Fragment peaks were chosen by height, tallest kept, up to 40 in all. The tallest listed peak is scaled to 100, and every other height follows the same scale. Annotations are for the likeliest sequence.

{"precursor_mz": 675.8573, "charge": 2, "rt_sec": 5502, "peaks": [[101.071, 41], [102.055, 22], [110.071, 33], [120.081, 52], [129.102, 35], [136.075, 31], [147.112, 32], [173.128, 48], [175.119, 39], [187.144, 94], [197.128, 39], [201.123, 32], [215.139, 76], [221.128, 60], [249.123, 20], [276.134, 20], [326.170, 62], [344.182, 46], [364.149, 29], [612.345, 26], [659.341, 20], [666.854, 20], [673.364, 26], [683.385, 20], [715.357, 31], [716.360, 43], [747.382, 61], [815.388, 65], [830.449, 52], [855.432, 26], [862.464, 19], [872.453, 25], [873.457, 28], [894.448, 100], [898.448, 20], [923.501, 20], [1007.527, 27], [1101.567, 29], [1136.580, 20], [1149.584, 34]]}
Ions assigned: 175.119 -> y1+, 747.382 -> y7+, 894.448 -> y8+, 1007.527 -> y9+, 1136.580 -> y10+, 215.139 -> b2+, 344.182 -> b3+, 612.345 -> y6-CH4SO+, 683.385 -> y7-CH4SO+, 830.449 -> y8-CH4SO+, 197.128 -> b2-H2O+, 326.170 -> b3-H2O+, 1101.567 -> b10-H2O+, 187.144 -> a2+, 666.854 -> p-H2O++, 102.055 -> immonium E, 120.081 -> immonium F
Hits:
- ITEIFAPSM[Oxidation]LGR (0.90)
Modified residues: oxidation on M9
Formula: C60H99N15O18S
Theoretical neutral mass: 1349.7013 Da
Precursor mass error: -0.9 ppm
Bonds covered: 5 of 11

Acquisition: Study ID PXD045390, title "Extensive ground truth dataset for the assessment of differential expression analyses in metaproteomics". Digest: trypsin. Instrument: Orbitrap Exploris 480 (fragmentation by HCD).